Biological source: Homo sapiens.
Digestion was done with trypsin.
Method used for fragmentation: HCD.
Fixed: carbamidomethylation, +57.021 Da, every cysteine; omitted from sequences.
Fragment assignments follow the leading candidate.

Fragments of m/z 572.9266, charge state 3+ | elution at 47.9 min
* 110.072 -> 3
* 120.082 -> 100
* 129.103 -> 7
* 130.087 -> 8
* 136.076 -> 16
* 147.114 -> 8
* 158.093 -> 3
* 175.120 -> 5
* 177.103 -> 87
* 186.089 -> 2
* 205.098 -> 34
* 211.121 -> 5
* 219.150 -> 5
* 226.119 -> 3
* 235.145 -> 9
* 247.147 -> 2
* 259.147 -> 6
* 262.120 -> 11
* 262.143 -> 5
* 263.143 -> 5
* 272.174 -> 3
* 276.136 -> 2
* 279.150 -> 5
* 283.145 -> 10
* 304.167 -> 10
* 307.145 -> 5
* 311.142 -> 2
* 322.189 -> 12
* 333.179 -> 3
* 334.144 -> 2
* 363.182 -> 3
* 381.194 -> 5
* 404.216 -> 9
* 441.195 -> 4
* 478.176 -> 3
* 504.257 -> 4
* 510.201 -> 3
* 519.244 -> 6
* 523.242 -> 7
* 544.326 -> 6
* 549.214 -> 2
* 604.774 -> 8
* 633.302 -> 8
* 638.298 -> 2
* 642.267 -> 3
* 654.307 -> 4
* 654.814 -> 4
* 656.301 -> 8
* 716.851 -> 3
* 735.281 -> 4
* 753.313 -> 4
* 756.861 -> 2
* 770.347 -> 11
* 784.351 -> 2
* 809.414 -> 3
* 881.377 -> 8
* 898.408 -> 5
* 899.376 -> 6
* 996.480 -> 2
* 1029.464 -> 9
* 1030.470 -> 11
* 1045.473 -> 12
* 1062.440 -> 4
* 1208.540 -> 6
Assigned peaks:
  147.114 y1
  262.143 y2
  333.179 y3
  404.216 y4
  519.244 y5
  656.301 y6
  770.347 y7
  898.408 y8
  1045.473 y9
  523.242 y9^2
  1208.540 y10
  604.774 y10^2
  654.307 y11^2
  205.098 b2
  262.120 b3
  129.103 y1-H2O
  130.087 y1-NH3
  638.298 y6-H2O
  753.313 y7-NH3
  881.377 y8-NH3
  441.195 y8-NH3^2
  177.103 a2
  219.150 internal FV-CO
  247.147 internal FV
  276.136 internal FQ
  283.145 internal YF-CO
  304.167 internal GFV
  311.142 internal YF
  110.072 immonium H
  120.082 immonium F
  136.076 immonium Y
  654.814 y11^2 M+1
Top candidate: GFGFVYFQNHDAADK isolated at M+1 [probable]
PTMs: none
Formula: C80H106N20O23
Bonds covered: 13 of 14
From protein: Heterogeneous nuclear ribonucleoprotein A0 (HNRNPA0, Q13151)
Location: 140-154
Species: Homo sapiens
Neutral mass: 1715.758 Da (M+1 peak)
Order taken from the database: G1-F2